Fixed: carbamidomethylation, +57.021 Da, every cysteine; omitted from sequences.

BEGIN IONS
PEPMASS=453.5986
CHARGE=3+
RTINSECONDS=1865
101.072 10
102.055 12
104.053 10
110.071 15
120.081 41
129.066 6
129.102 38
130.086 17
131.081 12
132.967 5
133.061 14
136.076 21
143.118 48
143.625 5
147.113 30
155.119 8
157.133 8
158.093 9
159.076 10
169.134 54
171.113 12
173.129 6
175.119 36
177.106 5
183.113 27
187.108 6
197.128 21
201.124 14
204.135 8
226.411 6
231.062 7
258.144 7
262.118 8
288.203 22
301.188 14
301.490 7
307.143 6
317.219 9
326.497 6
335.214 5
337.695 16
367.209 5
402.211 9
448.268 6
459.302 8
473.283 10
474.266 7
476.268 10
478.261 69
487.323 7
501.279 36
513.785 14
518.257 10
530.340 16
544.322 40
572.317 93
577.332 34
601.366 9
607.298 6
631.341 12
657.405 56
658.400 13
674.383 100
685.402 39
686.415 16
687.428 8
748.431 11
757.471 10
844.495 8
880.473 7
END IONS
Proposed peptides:
1. RSGTVALPVTTTR | 0.99
Elemental formula: C57H103N19O19
Monoisotopic mass: 1357.7678 Da
Cleavages seen: 7 of 12
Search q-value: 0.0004
Measured neutral mass: 1357.774 Da
Peak assignments:
158.093 y1-NH3
175.119 y1
258.144 internal GTV
337.695 y6²⁺
402.211 b4
473.283 a5
478.261 y4
501.279 b5
544.322 a6
572.317 b6
577.332 y5
657.405 a7
674.383 y6
685.402 b7

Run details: The biological source of the sample is Streptomyces peucetius subsp. caesius. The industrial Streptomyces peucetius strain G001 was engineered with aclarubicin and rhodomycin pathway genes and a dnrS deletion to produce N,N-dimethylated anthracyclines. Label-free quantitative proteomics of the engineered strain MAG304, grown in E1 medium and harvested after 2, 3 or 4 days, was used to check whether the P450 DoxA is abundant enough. The protease used was trypsin. MS2 spectra: HCD, acquired on Q Exactive HF.